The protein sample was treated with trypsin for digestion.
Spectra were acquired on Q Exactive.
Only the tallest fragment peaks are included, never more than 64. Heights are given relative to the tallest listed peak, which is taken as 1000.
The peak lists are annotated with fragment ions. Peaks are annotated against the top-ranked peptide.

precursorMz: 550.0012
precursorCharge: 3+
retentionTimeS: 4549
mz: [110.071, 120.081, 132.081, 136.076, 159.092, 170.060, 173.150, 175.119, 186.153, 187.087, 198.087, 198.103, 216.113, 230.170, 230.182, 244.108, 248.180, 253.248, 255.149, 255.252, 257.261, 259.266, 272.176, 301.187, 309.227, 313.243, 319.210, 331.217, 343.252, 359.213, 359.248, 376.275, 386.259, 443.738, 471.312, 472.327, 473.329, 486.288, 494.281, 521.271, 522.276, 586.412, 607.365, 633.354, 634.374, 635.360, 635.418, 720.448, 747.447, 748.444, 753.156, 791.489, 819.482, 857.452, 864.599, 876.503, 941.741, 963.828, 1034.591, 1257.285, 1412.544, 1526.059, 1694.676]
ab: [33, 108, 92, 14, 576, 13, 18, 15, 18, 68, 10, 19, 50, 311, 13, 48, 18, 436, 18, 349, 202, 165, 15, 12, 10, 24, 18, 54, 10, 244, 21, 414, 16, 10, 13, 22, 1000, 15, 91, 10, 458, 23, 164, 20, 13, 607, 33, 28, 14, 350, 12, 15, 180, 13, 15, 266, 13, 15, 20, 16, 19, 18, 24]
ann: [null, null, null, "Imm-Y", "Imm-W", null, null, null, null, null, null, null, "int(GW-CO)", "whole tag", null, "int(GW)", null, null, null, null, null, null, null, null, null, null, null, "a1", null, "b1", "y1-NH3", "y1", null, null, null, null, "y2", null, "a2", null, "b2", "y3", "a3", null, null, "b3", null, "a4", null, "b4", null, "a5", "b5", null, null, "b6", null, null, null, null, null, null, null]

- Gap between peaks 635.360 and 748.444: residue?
  Observed difference: 113.084. Matching residue: leucine or isoleucine (L/I). Residue mass: 113.084.

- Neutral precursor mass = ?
  Neutral mass: 1646.982 Da; formula: (m/z − 1.00728) × 3.

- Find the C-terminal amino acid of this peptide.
  Lysine (K).

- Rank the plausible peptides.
  (tmt)-EYIIAGWLPK(tmt)
Confidence: 0.99

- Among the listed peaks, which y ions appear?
  y1, y2 and y3.

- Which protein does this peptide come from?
  Glutathione S-transferase dhar2 (KIW84_066386, A0A9D5ADR7, Pisum sativum), residues 222 to 231.

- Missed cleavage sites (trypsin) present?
  None.

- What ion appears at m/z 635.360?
  Ion b3 is the peak at m/z 635.360: the first 3 residues (EYI), charge 1+.